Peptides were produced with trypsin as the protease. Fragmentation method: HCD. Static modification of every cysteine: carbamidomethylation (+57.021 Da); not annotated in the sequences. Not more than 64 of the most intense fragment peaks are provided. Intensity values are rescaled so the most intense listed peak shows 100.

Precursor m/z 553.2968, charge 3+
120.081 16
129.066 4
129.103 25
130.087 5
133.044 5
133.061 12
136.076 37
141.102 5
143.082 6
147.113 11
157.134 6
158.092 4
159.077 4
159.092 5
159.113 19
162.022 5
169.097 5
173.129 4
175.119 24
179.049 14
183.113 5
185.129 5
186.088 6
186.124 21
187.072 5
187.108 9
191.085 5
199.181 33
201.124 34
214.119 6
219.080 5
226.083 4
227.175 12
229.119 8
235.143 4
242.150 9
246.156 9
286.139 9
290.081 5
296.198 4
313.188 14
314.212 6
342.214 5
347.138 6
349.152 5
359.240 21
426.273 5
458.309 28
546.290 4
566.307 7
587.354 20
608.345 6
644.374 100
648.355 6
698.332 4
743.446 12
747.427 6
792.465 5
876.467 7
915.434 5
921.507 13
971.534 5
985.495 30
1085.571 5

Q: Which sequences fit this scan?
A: IISMQNGGNVGEVLAR
Conf.: 0.99

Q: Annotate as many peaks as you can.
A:
158.092  y1-NH3+
175.119  y1+
199.181  a2+
227.175  b2+
246.156  y2+
286.139  internal VGE
296.198  b3-H2O+
314.212  b3+
342.214  y3-NH3+
347.138  internal SMQ
359.240  y3+
458.309  y4+
587.354  y5+
644.374  y6+
743.446  y7+
915.434  b9+
971.534  y10+
1085.571  y11+

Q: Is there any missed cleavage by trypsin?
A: Missed sites: 0.

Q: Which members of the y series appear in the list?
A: y1, y2, y3, y4, y5, y6, y7, y10 and y11.

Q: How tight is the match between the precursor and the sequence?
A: Expected m/z 553.2945; deviation +4.1 ppm.

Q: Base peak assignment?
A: At m/z 644.374 the ion is y6+, which denotes the last 6 residues (GEVLAR), charge 1+.